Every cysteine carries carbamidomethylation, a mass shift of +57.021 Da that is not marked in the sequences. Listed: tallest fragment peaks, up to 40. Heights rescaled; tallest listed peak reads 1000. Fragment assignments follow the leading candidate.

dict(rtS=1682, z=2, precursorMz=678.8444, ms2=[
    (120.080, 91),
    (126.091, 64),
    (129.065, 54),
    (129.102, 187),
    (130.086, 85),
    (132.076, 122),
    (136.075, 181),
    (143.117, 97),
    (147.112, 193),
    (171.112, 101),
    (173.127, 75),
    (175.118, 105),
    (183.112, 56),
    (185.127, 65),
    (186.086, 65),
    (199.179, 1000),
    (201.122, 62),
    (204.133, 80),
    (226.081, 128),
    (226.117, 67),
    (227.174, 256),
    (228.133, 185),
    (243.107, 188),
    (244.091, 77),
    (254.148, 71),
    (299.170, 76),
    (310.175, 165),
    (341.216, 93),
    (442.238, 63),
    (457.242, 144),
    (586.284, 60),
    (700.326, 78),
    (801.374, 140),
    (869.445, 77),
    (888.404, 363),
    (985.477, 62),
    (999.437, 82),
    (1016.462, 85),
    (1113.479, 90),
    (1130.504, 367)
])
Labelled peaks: y1 +K (147.112); y2 +Y (310.175); y3 +F (457.242); y4 +E (586.284); y5 +N (700.326); y6 +T (801.374); y7 +S (888.404); y8 +Q (1016.462); y9 +N (1130.504); b2 +LI (227.174); b3 +N (341.216); y1-H2O (129.102); y1-NH3 (130.086); y8-NH3 (999.437); y9-NH3 (1113.479); a2 (199.179); int(NE-H2O) (226.081); int(IN) (228.133); int(NQ) (243.107); int(NE) (244.091); immonium F (120.080); immonium Y (136.075)
Candidate sequences:
1) LINQSTNEFYK (confidence 0.99)
Precursor mass error: +1.6 ppm; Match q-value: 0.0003

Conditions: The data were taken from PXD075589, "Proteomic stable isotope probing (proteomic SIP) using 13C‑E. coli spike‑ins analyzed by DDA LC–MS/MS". The protease here was trypsin. MS instrument: Orbitrap Fusion | fragmentation: HCD.